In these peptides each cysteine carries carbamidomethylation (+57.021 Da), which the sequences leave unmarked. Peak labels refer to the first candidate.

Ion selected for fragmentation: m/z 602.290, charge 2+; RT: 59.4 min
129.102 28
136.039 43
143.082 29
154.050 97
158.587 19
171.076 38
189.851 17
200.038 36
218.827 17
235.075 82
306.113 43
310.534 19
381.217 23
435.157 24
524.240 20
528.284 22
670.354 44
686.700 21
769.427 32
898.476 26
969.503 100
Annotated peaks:
* 381.217 = y3+ +YAK
* 528.284 = y4+ +F
* 670.354 = y6+ +AA
* 769.427 = y7+ +V
* 898.476 = y8+ +E
* 969.503 = y9+ +A
* 235.075 = b2+ +SM[Oxidation]
* 306.113 = b3+ +A
* 435.157 = b4+ +E
* 129.102 = y1-H2O+
* 171.076 = b2-CH4SO+
* 143.082 = internal-AA
Assignment: SM[Oxidation]AEVAAFYAK (firm)
Modifications: oxidation on M2
Elemental formula: C54H82N12O17S
Calculated mass: 1202.5642 Da
Intensity explained: 63%
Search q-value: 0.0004
Species: Hypsibius exemplaris
Measured neutral mass: 1202.565 Da
Residues the ladder does not order: S1-M2, Y9-K11

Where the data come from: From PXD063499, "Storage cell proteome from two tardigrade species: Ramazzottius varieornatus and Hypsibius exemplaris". Species listed for the study: Ramazzottius varieornatus and Hypsibius exemplaris. Sample details: material: storage cells; treatment: starved 48 h. Protein cleavage by trypsin. For these measurements the instrument was Orbitrap Exploris 480 and fragmentation was done by HCD.